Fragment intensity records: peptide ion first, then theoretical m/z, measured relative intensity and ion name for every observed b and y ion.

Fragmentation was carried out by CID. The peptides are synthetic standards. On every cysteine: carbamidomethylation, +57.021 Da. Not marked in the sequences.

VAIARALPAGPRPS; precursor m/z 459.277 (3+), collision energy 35
1) 171.1128|10 [b2+]
2) 203.1026|1 [y2+]
3) 228.6319|3 [y4++]
4) 257.1426|4 [y5++]
5) 284.1969|3 [b3+]
6) 291.6897|4 [b6++]
7) 341.1876|100 [y7++]
8) 348.2318|50 [b7++]
9) 396.7581|16 [b8++]
10) 397.7296|5 [y8++]
11) 432.2767|12 [b9++]
12) 433.2481|7 [y9++]
13) 511.3351|5 [b5+]
14) 513.2780|25 [y5+]
15) 546.8173|16 [y11++]
16) 582.3722|18 [b6+]
17) 584.3151|13 [y6+]
18) 587.3644|2 [b12++]
19) 603.3593|95 [y12++]
20) 635.8907|7 [b13++]
21) 638.8779|15 [y13++]
22) 681.3679|67 [y7+]
23) 695.4563|52 [b7+]
24) 863.5461|1 [b9+]

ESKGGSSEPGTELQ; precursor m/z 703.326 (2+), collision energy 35
1) 260.1605|6 [y2+]
2) 389.2031|2 [y3+]
3) 402.1983|1 [b4+]
4) 459.2198|2 [b5+]
5) 546.2518|9 [b6+]
6) 547.2722|3 [y5+]
7) 573.7491|5 [b12++]
8) 595.2884|4 [y12++]
9) 630.2911|17 [b13++]
10) 633.2839|3 [b7+]
11) 638.8044|4 [y13++]
12) 644.3250|100 [y6+]
13) 762.3264|36 [b8+]
14) 773.3676|4 [y7+]
15) 859.3792|1 [b9+]
16) 860.3996|2 [y8+]
17) 916.4007|2 [b10+]
18) 947.4316|3 [y9+]
19) 1017.4484|4 [b11+]
20) 1061.4746|5 [y11+]
21) 1146.4910|9 [b12+]
22) 1189.5696|1 [y12+]
23) 1259.5750|17 [b13+]

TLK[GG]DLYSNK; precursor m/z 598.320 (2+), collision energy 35
1) 215.1390|15 [b2+]
2) 261.1557|13 [y2+]
3) 312.6712|3 [y5++]
4) 343.1976|2 [b5++]
5) 348.1878|30 [y3+]
6) 370.1847|2 [y6++]
7) 424.7292|2 [b6++]
8) 457.2769|48 [b3+]
9) 468.2453|7 [b7++]
10) 491.2536|100 [y7++]
11) 511.2511|42 [y4+]
12) 525.2667|6 [b8++]
13) 547.7957|35 [y8++]
14) 572.3038|26 [b4+]
15) 624.3351|16 [y5+]
16) 685.3879|24 [b5+]
17) 739.3621|66 [y6+]
18) 848.4512|29 [b6+]
19) 935.4833|13 [b7+]
20) 981.5000|69 [y7+]
21) 1049.5262|11 [b8+]

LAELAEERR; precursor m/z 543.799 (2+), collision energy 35
1) 175.1190|37 [y1+]
2) 185.1284|24 [b2+]
3) 295.1562|2 [y4++]
4) 314.1711|46 [b3+]
5) 330.6748|9 [y5++]
6) 331.2201|78 [y2+]
7) 387.2169|100 [y6++]
8) 427.2551|15 [b4+]
9) 451.7382|30 [y7++]
10) 456.7429|6 [b8++]
11) 460.2627|34 [y3+]
12) 487.2567|35 [y8++]
13) 498.2922|14 [b5+]
14) 589.3052|9 [y4+]
15) 627.3348|17 [b6+]
16) 660.3423|23 [y5+]
17) 756.3774|47 [b7+]
18) 773.4265|6 [y6+]
19) 902.4690|4 [y7+]
20) 912.4785|42 [b8+]

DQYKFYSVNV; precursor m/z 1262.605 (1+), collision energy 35
1) 407.1561|7 [b3+]
2) 535.2511|7 [b4+]
3) 682.3195|35 [b5+]
4) 728.3614|5 [y6+]
5) 845.3828|61 [b6+]
6) 856.4564|18 [y7+]
7) 932.4149|22 [b7+]
8) 1019.5197|18 [y8+]
9) 1031.4833|100 [b8+]
10) 1145.5262|39 [b9+]
11) 1147.5782|30 [y9+]

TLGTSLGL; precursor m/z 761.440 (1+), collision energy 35
1) 272.1605|6 [b3+]
2) 302.2074|6 [y3+]
3) 373.2082|11 [b4+]
4) 389.2395|19 [y4+]
5) 460.2402|19 [b5+]
6) 490.2871|11 [y5+]
7) 547.3086|69 [y6+]
8) 573.3243|100 [b6+]
9) 630.3457|36 [b7+]
10) 660.3926|3 [y7+]

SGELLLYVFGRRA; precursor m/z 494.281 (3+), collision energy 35
1) 145.0608|5 [b2+]
2) 246.1561|2 [y2+]
3) 274.1034|23 [b3+]
4) 353.2114|9 [y6++]
5) 387.1874|18 [b4+]
6) 434.7430|41 [y7++]
7) 459.2786|3 [y4+]
8) 500.2715|2 [b5+]
9) 547.8271|87 [y9++]
10) 604.3691|100 [y10++]
11) 613.3555|8 [b6+]
12) 668.8904|96 [y11++]
13) 697.4012|32 [y12++]
14) 776.4189|1 [b7+]

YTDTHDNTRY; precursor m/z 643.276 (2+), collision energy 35
1) 265.1183|8 [b2+]
2) 338.1823|4 [y2+]
3) 380.1452|6 [b3+]
4) 403.1830|22 [y6++]
5) 439.2299|9 [y3+]
6) 453.7068|47 [y7++]
7) 481.1929|12 [b4+]
8) 511.2203|59 [y8++]
9) 553.2729|100 [y4+]
10) 561.7441|80 [y9++]
11) 618.2518|18 [b5+]
12) 668.2998|60 [y5+]
13) 733.2787|19 [b6+]
14) 805.3588|62 [y6+]
15) 847.3217|3 [b7+]
16) 906.4064|28 [y7+]
17) 948.3694|2 [b8+]
18) 1021.4333|33 [y8+]
19) 1122.4811|1 [y9+]

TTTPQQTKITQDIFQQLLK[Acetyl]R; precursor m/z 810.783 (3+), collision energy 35
1) 286.2000|9 [y4++]
2) 304.1503|2 [b3+]
3) 345.2245|56 [y2+]
4) 350.2292|2 [y5++]
5) 401.2031|11 [b4+]
6) 414.2585|3 [y6++]
7) 458.3085|55 [y3+]
8) 487.7927|13 [y7++]
9) 500.2771|3 [b9++]
10) 529.2617|6 [b5+]
11) 544.3348|11 [y8++]
12) 550.8010|3 [b10++]
13) 571.3926|42 [y4+]
14) 601.8482|3 [y9++]
15) 614.8303|8 [b11++]
16) 657.3203|9 [b6+]
17) 665.8775|8 [y10++]
18) 672.3437|29 [b12++]
19) 699.4512|50 [y5+]
20) 716.4014|20 [y11++]
21) 728.8857|41 [b13++]
22) 758.3679|14 [b7+]
23) 772.9434|5 [y12++]
24) 802.4199|100 [b14++]
25) 827.5098|30 [y6+]
26) 836.9908|8 [y13++]
27) 866.4492|21 [b15++]
28) 886.4629|14 [b8+]
29) 887.5147|13 [y14++]
30) 930.4785|40 [b16++]
31) 951.5440|8 [y15++]
32) 974.5782|53 [y7+]
33) 987.0206|72 [b17++]
34) 999.5469|7 [b9+]
35) 1015.5733|8 [y16++]
36) 1043.5626|69 [b18++]
37) 1064.0997|66 [y17++]
38) 1087.6622|15 [y8+]
39) 1100.5946|9 [b10+]
40) 1114.6235|31 [y18++]
41) 1128.6154|48 [b19++]
42) 1165.1473|11 [y19++]
43) 1202.6892|7 [y9+]
44) 1228.6532|2 [b11+]
45) 1330.7478|3 [y10+]
46) 1343.6802|5 [b12+]
47) 1431.7954|1 [y11+]
48) 1456.7642|7 [b13+]
49) 1603.8326|2 [b14+]

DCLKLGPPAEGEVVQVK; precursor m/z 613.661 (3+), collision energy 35
1) 246.1812|3 [y2+]
2) 259.1256|2 [b4++]
3) 276.0649|17 [b2+]
4) 344.1783|8 [b6++]
5) 351.2133|2 [y6++]
6) 374.2398|15 [y3+]
7) 379.7240|3 [y7++]
8) 389.1489|19 [b3+]
9) 392.7047|5 [b7++]
10) 441.2311|10 [b8++]
11) 444.2453|8 [y8++]
12) 473.3082|35 [y4+]
13) 476.7497|25 [b9++]
14) 479.7638|10 [y9++]
15) 517.2439|12 [b4+]
16) 528.2902|18 [y10++]
17) 541.2710|42 [b10++]
18) 569.7817|18 [b11++]
19) 572.3766|27 [y5+]
20) 576.8166|98 [y11++]
21) 605.3273|28 [y12++]
22) 630.3279|15 [b5+]
23) 634.3030|18 [b12++]
24) 661.8694|33 [y13++]
25) 683.8372|21 [b13++]
26) 687.3494|45 [b6+]
27) 701.4192|17 [y6+]
28) 725.9169|47 [y14++]
29) 733.3714|24 [b14++]
30) 758.4407|52 [y7+]
31) 782.4589|100 [y15++]
32) 784.4022|7 [b7+]
33) 797.4007|11 [b15++]
34) 846.9349|23 [b16++]
35) 862.4742|2 [y16++]
36) 881.4550|1 [b8+]
37) 887.4833|21 [y8+]
38) 952.4921|9 [b9+]
39) 958.5204|6 [y9+]
40) 1055.5731|8 [y10+]
41) 1081.5347|4 [b10+]
42) 1138.5562|1 [b11+]
43) 1465.7356|1 [b14+]

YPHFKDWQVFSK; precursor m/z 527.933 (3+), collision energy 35
1) 261.1234|15 [b2+]
2) 381.2133|8 [y3+]
3) 480.2816|15 [y4+]
4) 519.2744|15 [y8++]
5) 592.8086|31 [y9++]
6) 661.3380|100 [y10++]
7) 709.8644|31 [y11++]